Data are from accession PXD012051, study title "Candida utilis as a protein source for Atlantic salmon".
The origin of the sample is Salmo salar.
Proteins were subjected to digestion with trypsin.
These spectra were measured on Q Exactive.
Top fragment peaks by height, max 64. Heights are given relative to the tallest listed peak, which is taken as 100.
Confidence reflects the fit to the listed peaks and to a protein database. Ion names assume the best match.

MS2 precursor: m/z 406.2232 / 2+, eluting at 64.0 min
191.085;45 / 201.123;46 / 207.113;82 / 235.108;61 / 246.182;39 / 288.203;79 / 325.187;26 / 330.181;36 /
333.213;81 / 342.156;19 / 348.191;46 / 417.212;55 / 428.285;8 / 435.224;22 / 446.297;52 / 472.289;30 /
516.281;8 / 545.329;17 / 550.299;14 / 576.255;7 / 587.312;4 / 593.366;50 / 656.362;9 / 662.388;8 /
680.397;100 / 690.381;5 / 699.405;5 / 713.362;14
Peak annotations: 191.085 = a(2), 246.182 = y(2), 330.181 = int(SFL-18), 333.213 = y(3), 348.191 = int(SFL), 428.285 = y(4)-18, 435.224 = int(SFLS), 446.297 = y(4), 593.366 = y(5), 662.388 = y(6)-18, 680.397 = y(6)
Putative peptide: MSFLSVK
Assignment confidence: 99%
PTMs: none
Monoisotopic mass: 810.4310 Da
Precursor error: +1.1 ppm
Explained intensity: 50%
Backbone bonds with an ion: 5 of 6
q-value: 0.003
From protein: Apolipoprotein B-100 (apoba, A0A1S3SQ44)
Precursor neutral mass: 810.432 Da